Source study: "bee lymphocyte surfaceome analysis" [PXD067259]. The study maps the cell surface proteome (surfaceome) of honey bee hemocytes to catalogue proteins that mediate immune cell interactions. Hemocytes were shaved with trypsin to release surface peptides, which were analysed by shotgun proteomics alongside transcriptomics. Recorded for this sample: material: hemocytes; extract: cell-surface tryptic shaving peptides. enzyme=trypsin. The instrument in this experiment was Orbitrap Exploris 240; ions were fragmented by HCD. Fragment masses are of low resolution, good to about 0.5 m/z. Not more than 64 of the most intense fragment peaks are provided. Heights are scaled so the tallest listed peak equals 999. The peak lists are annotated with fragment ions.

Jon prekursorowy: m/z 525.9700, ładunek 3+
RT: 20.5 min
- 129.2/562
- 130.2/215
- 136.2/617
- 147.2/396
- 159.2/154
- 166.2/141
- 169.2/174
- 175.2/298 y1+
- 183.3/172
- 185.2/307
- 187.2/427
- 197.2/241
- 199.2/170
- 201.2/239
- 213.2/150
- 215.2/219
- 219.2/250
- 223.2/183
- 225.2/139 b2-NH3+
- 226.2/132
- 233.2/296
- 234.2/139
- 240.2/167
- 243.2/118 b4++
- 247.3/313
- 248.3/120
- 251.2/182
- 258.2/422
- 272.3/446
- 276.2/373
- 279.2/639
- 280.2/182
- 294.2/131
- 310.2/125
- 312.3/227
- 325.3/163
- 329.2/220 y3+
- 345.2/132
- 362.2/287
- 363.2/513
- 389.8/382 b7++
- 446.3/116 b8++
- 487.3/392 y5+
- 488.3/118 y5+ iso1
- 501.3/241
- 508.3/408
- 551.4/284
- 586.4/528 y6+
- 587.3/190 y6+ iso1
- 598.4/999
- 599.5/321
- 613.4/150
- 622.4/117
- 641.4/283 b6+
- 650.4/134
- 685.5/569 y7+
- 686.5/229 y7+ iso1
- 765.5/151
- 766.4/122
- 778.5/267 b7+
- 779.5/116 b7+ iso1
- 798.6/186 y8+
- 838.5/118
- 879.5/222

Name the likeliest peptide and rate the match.
KLDQGVHIVVGTPGR, very high

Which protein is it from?
Eukaryotic initiation factor 4A (411989, A0A7M7R795), residues 164 to 178.